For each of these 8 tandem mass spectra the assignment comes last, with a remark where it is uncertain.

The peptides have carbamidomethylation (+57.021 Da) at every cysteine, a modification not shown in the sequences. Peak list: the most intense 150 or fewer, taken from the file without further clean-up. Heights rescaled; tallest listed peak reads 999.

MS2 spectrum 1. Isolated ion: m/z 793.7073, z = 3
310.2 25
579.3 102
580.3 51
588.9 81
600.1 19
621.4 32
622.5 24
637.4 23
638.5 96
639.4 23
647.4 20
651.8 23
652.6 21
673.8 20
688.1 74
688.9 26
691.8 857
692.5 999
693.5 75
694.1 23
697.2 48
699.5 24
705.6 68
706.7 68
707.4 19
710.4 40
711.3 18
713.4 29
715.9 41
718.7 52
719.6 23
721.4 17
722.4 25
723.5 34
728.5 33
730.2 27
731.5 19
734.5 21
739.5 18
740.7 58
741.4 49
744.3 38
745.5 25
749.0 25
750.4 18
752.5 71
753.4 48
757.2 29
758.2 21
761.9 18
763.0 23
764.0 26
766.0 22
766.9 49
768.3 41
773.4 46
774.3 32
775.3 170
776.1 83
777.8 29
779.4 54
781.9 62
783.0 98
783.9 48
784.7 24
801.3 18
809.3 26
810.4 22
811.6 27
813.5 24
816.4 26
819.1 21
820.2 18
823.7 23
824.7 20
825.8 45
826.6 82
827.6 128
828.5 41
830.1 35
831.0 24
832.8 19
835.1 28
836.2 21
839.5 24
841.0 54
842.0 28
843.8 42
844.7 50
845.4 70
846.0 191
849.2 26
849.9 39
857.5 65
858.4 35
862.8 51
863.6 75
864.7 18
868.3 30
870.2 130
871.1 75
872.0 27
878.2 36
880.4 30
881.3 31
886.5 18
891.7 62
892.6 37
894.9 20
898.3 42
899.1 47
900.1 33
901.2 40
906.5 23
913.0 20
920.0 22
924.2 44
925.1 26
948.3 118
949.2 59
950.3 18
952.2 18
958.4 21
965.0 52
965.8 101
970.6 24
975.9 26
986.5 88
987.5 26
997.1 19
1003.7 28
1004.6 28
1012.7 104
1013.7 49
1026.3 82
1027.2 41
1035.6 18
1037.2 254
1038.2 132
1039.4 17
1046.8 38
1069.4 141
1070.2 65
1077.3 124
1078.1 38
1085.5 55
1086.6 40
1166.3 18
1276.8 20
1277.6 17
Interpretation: QLLEGLAGCHDVVEFMPGDYK picked at isotope +1
ID confidence: 0.98
Formula: C105H160N26O33S2 | Taxon: Chlamydomonas reinhardtii
Marked peaks: 1069.4 = y19^2+, 827.6 = y14^2+, 948.3 = y17^2+, 1012.7 = y18^2+, 579.3 = y5, 638.5 = b12-18^2+, 986.5 = y8, 588.9 = b11-18^2+, 857.5 = y7, 1085.5 = y9, 580.3 = y5 13C, 1086.6 = y9 13C, 858.4 = y7 13C, 987.5 = y8 13C, 310.2 = y2

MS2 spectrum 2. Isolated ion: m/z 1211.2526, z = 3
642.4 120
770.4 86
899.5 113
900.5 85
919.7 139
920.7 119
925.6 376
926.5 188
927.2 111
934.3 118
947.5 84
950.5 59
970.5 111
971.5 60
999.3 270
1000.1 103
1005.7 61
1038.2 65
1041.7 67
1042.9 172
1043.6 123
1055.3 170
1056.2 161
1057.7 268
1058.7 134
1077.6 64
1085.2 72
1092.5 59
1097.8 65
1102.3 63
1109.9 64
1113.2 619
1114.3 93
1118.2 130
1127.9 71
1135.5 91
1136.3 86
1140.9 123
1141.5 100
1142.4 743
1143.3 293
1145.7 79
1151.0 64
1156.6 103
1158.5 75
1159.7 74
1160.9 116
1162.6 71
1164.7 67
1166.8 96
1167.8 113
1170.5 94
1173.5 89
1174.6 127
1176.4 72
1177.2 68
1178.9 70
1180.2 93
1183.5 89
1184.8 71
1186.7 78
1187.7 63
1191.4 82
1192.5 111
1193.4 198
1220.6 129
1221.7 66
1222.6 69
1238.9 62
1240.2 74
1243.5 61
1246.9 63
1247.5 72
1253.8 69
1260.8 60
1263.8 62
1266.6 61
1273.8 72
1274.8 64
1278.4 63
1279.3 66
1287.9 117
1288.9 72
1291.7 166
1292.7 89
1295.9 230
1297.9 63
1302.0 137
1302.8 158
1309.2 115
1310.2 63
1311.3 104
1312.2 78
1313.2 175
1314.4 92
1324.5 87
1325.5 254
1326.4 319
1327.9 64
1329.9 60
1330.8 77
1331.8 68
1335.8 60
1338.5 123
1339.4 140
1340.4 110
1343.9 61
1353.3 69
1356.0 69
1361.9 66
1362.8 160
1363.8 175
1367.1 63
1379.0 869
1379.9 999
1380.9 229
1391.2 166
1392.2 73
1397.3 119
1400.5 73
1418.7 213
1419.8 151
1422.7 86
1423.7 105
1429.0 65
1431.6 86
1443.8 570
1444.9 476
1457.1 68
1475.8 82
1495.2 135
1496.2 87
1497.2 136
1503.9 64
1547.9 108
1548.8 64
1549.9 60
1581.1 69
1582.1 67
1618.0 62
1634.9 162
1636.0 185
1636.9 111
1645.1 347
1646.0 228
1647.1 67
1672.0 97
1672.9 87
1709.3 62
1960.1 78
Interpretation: ESLKLDGVQDFEWSPVEPVLAAYSAEQGNQPAR picked at isotope +1
ID confidence: 0.99
Formula: C161H244N42O54 | Taxon: Chlamydomonas reinhardtii
Marked peaks: 1645.1 = b30^2+, 999.3 = y19^2+, 1636.0 = b30-18^2+, 1042.9 = y20^2+, 1291.7 = y12, 1634.9 = b14, 1362.8 = y13, 1495.2 = b27^2+, 1220.6 = y11, 642.4 = y6, 1287.9 = b23^2+, 899.5 = y8, 970.5 = y9 or b9, 1547.9 = b13, 1672.0 = y16, 1170.5 = b21^2+, 1135.5 = y21^2+ or b20^2+, 1292.7 = y12 13C, 1672.9 = y16 13C, 770.4 = y7, 1475.8 = y14, 1960.1 = b17, 1273.8 = y23^2+, 1221.7 = y11 13C, 1361.9 = b12, 1548.8 = b13 13C, 950.5 = y18^2+

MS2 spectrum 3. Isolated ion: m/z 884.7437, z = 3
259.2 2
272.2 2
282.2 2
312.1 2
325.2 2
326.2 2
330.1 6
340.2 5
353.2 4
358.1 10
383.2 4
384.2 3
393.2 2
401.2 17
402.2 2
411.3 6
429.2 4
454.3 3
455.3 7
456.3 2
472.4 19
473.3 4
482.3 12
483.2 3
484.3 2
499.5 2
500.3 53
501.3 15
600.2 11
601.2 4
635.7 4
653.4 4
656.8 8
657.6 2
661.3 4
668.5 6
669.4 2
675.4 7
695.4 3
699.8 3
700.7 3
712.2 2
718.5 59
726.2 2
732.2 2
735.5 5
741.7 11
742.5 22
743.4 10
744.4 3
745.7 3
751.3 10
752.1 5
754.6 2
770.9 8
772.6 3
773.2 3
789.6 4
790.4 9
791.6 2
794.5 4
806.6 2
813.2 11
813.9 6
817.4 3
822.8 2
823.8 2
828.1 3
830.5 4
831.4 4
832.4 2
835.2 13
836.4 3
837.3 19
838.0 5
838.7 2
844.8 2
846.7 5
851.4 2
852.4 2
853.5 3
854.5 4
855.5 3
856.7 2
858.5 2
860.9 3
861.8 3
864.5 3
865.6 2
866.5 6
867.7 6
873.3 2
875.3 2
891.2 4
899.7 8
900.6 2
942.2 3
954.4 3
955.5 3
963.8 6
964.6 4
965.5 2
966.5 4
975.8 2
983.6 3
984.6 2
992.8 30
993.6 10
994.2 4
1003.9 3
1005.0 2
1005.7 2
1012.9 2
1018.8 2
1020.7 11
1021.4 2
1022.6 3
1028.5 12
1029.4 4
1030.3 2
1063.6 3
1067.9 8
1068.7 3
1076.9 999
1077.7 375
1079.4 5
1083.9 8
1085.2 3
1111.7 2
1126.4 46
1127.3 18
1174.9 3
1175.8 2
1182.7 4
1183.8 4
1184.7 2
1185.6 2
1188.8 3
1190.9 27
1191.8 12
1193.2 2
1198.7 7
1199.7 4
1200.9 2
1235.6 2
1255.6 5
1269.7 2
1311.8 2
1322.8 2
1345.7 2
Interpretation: AAEEVPAGEEGAAAEAPAAEAPKEEEK picked at isotope +1
ID confidence: 0.60
Marked peaks: 1076.9 = y22^2+, 718.5 = b16-18^2+, 500.3 = b5, 1126.4 = y23^2+, 992.8 = y20^2+, 1190.9 = y24^2+, 742.5 = y6-17, 501.3 = b5 13C, 743.4 = y6-17 13C

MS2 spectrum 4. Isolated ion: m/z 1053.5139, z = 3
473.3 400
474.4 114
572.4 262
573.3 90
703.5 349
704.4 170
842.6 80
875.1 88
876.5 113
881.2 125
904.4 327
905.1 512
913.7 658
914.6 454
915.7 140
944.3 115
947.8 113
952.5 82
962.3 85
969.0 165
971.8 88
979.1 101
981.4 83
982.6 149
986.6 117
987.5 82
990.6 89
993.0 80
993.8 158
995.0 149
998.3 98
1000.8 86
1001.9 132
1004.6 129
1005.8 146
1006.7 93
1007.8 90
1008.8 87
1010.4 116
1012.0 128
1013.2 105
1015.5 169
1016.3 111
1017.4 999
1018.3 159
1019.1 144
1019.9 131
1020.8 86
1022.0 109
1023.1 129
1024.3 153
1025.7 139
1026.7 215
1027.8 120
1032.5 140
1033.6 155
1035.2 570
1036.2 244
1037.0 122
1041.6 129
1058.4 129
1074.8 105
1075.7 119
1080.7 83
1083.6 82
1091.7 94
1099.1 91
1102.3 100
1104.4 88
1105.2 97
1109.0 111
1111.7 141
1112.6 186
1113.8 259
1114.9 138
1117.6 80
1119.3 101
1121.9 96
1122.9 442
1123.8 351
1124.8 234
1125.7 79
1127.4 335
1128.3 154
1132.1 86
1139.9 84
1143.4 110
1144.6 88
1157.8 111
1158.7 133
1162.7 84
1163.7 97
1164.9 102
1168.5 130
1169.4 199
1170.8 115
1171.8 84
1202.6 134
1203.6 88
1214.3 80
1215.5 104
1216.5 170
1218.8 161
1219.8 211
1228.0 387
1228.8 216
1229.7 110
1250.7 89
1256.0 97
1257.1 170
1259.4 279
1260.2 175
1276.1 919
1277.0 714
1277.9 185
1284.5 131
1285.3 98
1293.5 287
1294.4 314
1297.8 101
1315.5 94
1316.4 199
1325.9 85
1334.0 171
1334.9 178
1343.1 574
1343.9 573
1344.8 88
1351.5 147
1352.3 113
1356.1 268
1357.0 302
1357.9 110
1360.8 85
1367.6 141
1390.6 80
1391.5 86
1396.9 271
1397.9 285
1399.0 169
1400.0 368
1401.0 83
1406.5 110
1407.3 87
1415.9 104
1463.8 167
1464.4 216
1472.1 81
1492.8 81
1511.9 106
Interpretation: TIIQAISDLRDAVDGDSDDDQ(deam)PIMVLQGR picked at isotope +1
ID confidence: 0.75
Competing matches: TIIQAISDLRDAVDGDSDDDQPIMVLQGR picked at isotope +2 (0.15)
The 1 Da shift has two readings: isotope or deamidation.
Taxon: Chlamydomonas reinhardtii
Marked peaks, assuming the first: 913.7 = y8, 914.6 = y8 13C, 1122.9 = b21^2+, 473.3 = y4, 1228.0 = b23^2+, 1400.0 = b26^2+, 703.5 = y6, 1397.9 = b13 13C, 1396.9 = b13, 572.4 = y5, 1316.4 = y24^2+, 704.4 = y6 13C, 1111.7 = b10, 1158.7 = y21^2+, 474.4 = y4 13C, 1511.9 = b14, 1415.9 = y26^2+, 1297.8 = b12, 1102.3 = y20^2+, 573.3 = y5 13C, 842.6 = b8 or b16^2+

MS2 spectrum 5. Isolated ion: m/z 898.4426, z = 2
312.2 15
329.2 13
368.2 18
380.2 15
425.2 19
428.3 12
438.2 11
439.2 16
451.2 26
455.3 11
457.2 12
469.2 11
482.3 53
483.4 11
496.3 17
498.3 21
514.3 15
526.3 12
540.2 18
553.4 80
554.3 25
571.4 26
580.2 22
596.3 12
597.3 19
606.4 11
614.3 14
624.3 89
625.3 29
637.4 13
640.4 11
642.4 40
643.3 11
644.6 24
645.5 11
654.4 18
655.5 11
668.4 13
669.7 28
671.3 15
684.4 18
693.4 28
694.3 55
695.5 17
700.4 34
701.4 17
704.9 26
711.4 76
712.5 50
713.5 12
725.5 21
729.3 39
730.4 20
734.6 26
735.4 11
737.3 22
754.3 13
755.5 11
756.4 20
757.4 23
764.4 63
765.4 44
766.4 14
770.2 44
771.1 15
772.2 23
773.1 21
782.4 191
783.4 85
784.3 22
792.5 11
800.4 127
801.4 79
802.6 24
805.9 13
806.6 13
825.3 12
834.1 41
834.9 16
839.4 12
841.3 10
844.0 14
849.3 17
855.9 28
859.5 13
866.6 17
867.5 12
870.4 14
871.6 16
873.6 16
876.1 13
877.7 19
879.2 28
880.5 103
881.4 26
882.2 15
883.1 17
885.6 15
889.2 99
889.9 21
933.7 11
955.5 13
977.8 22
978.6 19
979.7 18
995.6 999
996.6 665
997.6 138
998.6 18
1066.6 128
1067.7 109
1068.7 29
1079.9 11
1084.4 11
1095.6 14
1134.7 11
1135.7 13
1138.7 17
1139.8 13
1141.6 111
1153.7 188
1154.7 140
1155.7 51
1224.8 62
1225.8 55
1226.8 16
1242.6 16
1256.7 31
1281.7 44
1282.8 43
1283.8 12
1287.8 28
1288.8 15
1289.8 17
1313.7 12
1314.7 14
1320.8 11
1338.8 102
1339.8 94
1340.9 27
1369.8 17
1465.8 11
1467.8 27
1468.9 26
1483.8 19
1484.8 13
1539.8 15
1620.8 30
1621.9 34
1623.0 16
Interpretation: GAGAAEGGASAPPTFAGIHR picked at isotope +1
ID confidence: 0.99
Formula: C77H119N25O25
Marked peaks: 995.6 = y9, 996.6 = y9 13C, 782.4 = b11-18, 1153.7 = y11, 1154.7 = y11 13C, 1066.6 = y10, 800.4 = b11, 1067.7 = y10 13C, 880.5 = y8-18, 1338.8 = y14, 889.2 = precursor-18^2+, 1339.8 = y14 13C, 624.3 = b9-18, 783.4 = b11-18 13C, 553.4 = y5, 711.4 = b10-18, 1224.8 = y12, 1225.8 = y12 13C, 482.3 = y4, 1281.7 = y13, 1282.8 = y13 13C, 834.1 = y18^2+, 642.4 = b9, 729.3 = b10, 700.4 = y6, 1621.9 = b19 13C, 1620.8 = b19, 1467.8 = y15, 881.4 = y8-18 13C, 734.6 = y15^2+, 1468.9 = y15 13C, 571.4 = b8, 730.4 = b10 13C, 701.4 = y6 13C, 643.3 = b9 13C, 483.4 = y4 13C

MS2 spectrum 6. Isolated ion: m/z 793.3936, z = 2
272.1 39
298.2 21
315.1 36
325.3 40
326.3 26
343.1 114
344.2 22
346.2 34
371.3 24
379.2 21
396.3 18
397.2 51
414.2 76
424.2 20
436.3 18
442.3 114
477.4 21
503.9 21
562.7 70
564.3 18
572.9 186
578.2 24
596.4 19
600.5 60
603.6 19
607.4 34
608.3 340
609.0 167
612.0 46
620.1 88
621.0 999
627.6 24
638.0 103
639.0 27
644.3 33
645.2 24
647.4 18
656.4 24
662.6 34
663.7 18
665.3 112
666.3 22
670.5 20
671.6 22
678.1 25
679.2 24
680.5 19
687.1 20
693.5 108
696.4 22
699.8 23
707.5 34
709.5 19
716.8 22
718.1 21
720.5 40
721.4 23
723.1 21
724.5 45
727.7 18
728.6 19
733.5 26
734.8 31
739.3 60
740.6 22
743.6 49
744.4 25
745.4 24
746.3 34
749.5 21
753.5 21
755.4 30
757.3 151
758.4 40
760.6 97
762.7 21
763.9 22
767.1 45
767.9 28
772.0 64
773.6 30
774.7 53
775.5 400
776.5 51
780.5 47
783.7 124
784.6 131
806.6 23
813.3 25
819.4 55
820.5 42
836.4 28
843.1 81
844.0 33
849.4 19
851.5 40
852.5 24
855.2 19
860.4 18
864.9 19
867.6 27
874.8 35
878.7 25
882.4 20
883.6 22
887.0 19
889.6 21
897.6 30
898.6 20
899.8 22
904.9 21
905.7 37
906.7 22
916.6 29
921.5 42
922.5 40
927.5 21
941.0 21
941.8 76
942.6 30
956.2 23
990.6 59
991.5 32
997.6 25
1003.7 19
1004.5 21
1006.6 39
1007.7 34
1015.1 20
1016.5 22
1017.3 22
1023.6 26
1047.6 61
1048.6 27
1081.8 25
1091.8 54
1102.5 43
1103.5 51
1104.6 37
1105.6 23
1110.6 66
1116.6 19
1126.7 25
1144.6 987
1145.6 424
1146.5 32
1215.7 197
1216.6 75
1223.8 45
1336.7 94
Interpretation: VN(deam)GVAPGPIDGTAGMTK
ID confidence: 0.95
Formula: C67H112N18O24S | Precursor error: -5.7 ppm | Taxon: Chlamydomonas reinhardtii
Marked peaks: 1144.6 = y12, 1145.6 = y12 13C, 608.3 = y6, 1215.7 = y13, 572.9 = y12^2+, 784.6 = precursor-18^2+, 442.3 = b5, 343.1 = a4, 665.3 = y7, 693.5 = b8, 414.2 = a5, 1216.6 = y13 13C, 1047.6 = y11, 990.6 = y10, 780.5 = y8, 921.5 = b10, 272.1 = b3, 991.5 = y10 13C, 1048.6 = y11 13C, 371.3 = b4, 666.3 = y7 13C, 379.2 = y3, 596.4 = b7, 436.3 = y4

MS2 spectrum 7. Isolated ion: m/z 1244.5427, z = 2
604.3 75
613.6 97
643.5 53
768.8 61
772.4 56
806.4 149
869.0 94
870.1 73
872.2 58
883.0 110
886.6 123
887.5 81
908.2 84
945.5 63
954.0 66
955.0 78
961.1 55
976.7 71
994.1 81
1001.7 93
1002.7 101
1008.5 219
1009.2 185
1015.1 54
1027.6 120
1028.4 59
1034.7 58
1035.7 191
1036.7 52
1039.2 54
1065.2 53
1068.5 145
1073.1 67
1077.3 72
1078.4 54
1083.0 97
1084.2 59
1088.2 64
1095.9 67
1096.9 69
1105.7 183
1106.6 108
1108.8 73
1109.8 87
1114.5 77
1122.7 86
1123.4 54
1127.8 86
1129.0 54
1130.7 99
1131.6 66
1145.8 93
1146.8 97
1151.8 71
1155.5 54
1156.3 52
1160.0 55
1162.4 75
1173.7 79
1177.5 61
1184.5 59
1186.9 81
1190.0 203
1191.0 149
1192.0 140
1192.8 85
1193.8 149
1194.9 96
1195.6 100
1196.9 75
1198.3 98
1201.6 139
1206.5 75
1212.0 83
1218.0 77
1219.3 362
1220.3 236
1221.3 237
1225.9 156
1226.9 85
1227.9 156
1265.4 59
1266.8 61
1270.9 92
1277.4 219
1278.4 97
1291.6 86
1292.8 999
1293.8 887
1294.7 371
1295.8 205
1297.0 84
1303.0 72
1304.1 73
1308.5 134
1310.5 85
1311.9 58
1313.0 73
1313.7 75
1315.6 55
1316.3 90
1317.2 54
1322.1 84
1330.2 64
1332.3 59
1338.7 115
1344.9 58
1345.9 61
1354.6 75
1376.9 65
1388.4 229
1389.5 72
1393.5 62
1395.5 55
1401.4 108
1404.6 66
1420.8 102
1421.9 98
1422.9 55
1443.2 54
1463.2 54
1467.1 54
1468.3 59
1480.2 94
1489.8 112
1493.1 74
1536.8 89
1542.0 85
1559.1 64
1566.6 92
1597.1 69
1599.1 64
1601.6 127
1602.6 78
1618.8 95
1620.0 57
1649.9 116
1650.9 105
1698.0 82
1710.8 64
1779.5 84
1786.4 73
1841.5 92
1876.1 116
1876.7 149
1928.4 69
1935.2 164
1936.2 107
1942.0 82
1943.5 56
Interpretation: YN(deam)GVFQECCQAEDKGACLLPK
ID confidence: 0.70
Competing matches: YNGVFQECCQ(deam)AEDKGACLLPK (0.05); YNGVFQ(deam)ECCQAEDKGACLLPK (0.05); YNGVFQECCQAEDKGACLLPK picked at isotope +1 (0.05)
Taxon: Bos taurus
Marked peaks, assuming the first: 1105.7 = y19^2+, 1201.6 = y11, 886.6 = y8, 1027.6 = y17^2+, 1649.9 = y14, 1489.8 = y13, 1650.9 = y14 13C, 1130.7 = y10, 1001.7 = y9, 887.5 = y8 13C, 1131.6 = y10 13C, 1184.5 = y11-17

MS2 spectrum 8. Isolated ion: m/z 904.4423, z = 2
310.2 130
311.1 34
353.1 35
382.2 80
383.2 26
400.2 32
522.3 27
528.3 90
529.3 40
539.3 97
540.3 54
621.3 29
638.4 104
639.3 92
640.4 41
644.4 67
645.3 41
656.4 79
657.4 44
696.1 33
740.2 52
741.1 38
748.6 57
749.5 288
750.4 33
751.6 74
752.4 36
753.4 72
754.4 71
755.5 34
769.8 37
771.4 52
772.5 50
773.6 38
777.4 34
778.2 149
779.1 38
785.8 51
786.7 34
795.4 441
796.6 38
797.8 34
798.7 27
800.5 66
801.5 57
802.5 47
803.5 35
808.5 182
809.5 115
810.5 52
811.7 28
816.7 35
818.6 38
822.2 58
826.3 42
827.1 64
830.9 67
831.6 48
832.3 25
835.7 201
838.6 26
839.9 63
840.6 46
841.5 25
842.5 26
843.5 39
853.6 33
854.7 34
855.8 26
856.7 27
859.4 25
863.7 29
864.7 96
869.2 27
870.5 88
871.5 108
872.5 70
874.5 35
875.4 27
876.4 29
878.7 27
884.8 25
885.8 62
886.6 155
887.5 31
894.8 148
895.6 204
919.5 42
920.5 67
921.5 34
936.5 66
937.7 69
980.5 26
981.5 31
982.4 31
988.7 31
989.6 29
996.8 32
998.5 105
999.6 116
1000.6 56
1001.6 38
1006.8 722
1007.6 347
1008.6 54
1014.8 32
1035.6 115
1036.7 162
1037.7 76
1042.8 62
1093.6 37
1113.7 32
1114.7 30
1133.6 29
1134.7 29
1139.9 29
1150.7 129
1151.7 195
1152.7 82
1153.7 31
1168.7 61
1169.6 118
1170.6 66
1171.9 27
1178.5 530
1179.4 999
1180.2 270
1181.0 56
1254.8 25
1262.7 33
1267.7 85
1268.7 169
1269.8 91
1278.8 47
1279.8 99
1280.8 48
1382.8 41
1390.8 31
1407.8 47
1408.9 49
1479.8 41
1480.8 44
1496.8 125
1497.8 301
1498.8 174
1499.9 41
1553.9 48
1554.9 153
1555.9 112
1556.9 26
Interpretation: HDFQKDVQGLVN(deam)DYK picked at isotope +1
ID confidence: 0.75
Competing matches: HDFQKDVQ(deam)GLVNDYK picked at isotope +1 (0.15)
Marked peaks, assuming the first: 1497.8 = b13, 749.5 = b13^2+, 835.7 = y14^2+, 1151.7 = y10, 1498.8 = b13 13C, 1036.7 = y9, 1554.9 = y13, 778.2 = y13^2+, 894.8 = precursor-18^2+, 310.2 = y2, 1150.7 = b10-18, 809.5 = y7, 1555.9 = y13 13C, 998.5 = b8, 638.4 = b5-18, 1279.8 = y11, 528.3 = b4, 870.5 = b7, 1267.7 = b11, 1152.7 = y10 13C, 382.2 = b3-18, 656.4 = b5, 753.4 = b6-18, 937.7 = y8, 920.5 = y8-17, 1168.7 = b10, 771.4 = b6, 810.5 = y7 13C, 1408.9 = y12 13C, 1280.8 = y11 13C, 1407.8 = y12, 657.4 = b5 13C, 1480.8 = b13-17, 1479.8 = b13-18, 1382.8 = b12, 529.3 = b4 13C, 921.5 = y8-17 13C, 400.2 = b3, 981.5 = b8-17, 1390.8 = y12-17, 1134.7 = y10-17, 1133.6 = y10-18, 980.5 = b8-18, 383.2 = b3-18 13C

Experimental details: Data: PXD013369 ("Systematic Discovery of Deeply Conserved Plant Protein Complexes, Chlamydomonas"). The sample under study is from Chlamydomonas reinhardtii. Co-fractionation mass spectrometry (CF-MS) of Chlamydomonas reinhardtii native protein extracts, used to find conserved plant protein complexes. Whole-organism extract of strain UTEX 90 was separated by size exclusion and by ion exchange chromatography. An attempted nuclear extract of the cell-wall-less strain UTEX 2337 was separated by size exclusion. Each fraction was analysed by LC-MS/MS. Sample conditions: run type: fraction series; strain: UTEX 2337 (cell wall-less); material: whole cells; extract: nuclear extract (CelLytic PN kit); method: size exclusion fractionation (BioSep-SEC-s4000), Orbitrap Fusion; fraction: 34. The protease here was trypsin. The fragment scans are low resolution (about ±0.5 m/z).